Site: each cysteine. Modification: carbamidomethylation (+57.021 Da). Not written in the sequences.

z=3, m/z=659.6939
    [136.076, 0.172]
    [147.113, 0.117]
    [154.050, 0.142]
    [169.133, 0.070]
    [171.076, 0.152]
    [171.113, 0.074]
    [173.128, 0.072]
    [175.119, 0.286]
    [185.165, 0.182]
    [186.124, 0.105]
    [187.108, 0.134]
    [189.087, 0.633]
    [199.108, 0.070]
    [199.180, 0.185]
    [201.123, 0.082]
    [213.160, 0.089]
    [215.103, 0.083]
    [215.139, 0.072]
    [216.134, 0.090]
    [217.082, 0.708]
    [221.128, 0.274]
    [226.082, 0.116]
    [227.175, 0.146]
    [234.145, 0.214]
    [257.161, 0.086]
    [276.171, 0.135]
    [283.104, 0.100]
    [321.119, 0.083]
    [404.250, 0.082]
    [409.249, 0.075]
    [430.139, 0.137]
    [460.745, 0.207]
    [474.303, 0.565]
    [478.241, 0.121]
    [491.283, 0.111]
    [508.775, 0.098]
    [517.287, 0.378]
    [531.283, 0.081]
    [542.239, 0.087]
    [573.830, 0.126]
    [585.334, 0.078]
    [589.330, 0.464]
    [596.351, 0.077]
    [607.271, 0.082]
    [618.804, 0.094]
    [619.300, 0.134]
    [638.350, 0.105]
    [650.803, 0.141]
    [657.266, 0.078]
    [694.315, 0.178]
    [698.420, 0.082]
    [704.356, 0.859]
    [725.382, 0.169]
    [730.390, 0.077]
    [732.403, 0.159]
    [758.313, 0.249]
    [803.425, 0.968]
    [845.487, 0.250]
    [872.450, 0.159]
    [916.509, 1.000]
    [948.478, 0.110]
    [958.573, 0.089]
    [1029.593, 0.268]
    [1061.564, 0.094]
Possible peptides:
1. SEFKDKNVLLVDDSIVR - high
Calculated monoisotopic mass: 1976.0579 Da; Explained intensity: 58%; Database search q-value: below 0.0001; Precursor neutral mass: 1976.060 Da
Interpreted peaks:
173.128	int SI-CO
175.119	y1
185.165	int VL-CO
187.108	int VD-CO
189.087	a2
199.180	int LL-CO
201.123	int SI
213.160	int VL
215.103	int VD
217.082	b2
227.175	int LL
257.161	y2-NH3
276.171	int FK
474.303	y4
531.283	b9^2
589.330	y5
607.271	b5
704.356	y6
803.425	y7
916.509	y8
948.478	b8
1029.593	y9
1061.564	b9
Likely interfering peptide: QNGM(ox)FSFSGLSK, charge 2, m/z 659.81; its peaks: y1 147.113, y2 234.145, y4 404.250, y5 491.283, y6 638.350, y7 725.382, y8 872.450

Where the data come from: Origin (species): Aliivibrio salmonicida LFI1238. Sample conditions: strain: LFI1238; medium: minimal medium with 1% beta-chitin as sole carbon source; time: mid-exponential phase. Proteins were digested with trypsin. Which instrument and fragmentation? Q Exactive and HCD.